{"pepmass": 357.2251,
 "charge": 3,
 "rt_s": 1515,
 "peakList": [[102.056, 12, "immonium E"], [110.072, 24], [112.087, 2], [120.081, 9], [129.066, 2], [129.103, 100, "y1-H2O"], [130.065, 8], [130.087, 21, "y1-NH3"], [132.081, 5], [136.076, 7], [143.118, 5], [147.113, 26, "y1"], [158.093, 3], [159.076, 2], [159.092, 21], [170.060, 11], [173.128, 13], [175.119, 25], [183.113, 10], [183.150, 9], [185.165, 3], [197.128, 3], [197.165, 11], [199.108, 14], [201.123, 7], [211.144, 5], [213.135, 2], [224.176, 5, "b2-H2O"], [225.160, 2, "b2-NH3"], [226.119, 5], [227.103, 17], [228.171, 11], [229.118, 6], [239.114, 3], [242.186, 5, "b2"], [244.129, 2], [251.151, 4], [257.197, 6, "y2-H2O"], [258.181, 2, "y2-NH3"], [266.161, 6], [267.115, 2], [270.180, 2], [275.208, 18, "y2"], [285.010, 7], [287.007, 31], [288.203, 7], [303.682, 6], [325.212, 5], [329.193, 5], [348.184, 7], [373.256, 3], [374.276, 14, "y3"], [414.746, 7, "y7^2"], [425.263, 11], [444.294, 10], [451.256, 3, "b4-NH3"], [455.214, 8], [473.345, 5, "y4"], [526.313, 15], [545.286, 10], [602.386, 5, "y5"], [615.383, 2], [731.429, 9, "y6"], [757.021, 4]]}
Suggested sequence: KLPEEVVKK, 0.99
Elemental formula: C49H88N12O14; Precursor mass error: -0.8 ppm; Bonds covered: 7 of 8; Source protein: U5 small nuclear ribonucleoprotein 200 kDa helicase (SNRNP200, O75643); Location: 1134-1142; Organism: Homo sapiens

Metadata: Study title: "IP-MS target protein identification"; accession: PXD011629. Sample conditions: material: SDS-PAGE gel band of immunoprecipitate; treatment: immunoprecipitation with monoclonal antibody; extract: antibody pull-down, in-gel digest. The protease used was trypsin. The fragmentation method was HCD.